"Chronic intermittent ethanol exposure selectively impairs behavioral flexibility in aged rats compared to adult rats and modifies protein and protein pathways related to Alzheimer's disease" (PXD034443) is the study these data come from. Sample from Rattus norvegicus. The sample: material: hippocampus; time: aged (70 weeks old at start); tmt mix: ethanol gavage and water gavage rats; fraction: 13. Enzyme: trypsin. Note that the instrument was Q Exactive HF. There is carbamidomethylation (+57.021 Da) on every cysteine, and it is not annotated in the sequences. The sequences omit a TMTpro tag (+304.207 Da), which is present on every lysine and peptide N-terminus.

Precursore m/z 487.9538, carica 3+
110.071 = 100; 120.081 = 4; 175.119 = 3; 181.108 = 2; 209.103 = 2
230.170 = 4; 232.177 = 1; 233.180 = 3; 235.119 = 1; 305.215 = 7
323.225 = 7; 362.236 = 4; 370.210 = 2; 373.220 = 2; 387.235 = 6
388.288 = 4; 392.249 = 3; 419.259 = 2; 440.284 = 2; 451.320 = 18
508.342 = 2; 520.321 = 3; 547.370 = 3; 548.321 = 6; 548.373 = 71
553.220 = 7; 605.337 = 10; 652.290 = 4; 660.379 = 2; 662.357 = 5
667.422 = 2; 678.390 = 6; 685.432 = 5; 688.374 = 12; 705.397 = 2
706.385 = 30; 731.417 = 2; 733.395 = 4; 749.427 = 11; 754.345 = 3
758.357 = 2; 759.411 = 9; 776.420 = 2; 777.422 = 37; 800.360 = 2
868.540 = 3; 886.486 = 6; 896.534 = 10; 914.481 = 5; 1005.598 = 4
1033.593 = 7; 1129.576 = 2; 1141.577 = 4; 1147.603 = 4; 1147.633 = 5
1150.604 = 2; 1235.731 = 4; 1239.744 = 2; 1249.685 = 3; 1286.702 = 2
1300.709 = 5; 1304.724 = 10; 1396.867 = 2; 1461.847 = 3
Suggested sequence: GWGTAHPK, probability 99%
Calculated mass: 1460.8385 Da
Bonds covered: 7 of 7
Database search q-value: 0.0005
Taxon: Rattus norvegicus
Order taken from the database: none
Identified fragments: {"y1": 451.320, "y2": 548.373, "y3": 685.432, "b1": 362.236, "b2": 548.321, "b3": 605.337, "b4": 706.385, "b5": 777.422, "b6": 914.481, "y3-18": 667.422, "y6-18": 896.534, "b4-18": 688.374, "b5-18": 759.411, "a2": 520.321, "a4": 678.390, "a5": 749.427, "a6": 886.486, "parent": 1461.847, "internal AH-28": 181.108, "internal AH": 209.103, "internal HP": 235.119, "immonium H": 110.071, "cleaved tag": 305.215}